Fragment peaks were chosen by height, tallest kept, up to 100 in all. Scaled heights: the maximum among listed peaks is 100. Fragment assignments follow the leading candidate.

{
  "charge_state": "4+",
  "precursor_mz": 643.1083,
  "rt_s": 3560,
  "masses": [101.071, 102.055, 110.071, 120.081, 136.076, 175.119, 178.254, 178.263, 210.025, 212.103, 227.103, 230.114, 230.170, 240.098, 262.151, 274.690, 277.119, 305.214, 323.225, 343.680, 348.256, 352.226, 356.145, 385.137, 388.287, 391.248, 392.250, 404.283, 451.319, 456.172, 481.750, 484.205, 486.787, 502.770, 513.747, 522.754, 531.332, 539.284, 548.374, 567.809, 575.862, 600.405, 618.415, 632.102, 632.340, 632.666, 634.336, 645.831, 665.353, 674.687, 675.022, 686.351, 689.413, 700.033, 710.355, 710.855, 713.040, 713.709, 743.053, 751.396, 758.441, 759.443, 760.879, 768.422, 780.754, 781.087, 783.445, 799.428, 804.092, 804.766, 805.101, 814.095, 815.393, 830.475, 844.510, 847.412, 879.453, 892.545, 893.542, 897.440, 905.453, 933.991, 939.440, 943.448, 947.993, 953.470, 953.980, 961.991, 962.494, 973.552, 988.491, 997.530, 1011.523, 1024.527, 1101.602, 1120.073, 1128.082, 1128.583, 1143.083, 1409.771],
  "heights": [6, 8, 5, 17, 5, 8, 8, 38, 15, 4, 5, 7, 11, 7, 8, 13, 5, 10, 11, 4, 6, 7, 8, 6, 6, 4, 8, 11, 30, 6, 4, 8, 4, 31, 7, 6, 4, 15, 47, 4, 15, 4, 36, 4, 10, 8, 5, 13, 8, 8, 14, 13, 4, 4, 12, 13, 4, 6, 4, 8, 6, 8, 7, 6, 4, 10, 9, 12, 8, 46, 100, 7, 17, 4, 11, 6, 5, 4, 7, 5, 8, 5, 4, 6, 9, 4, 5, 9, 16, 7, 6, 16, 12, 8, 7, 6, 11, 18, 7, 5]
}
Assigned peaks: none
Leading candidate: unknown
Observed mass: 2568.404 Da

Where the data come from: The sample derives from Mus musculus. Sample details: material: heart. Protease for the digest: trypsin. Instrument: Orbitrap Fusion Lumos, HCD.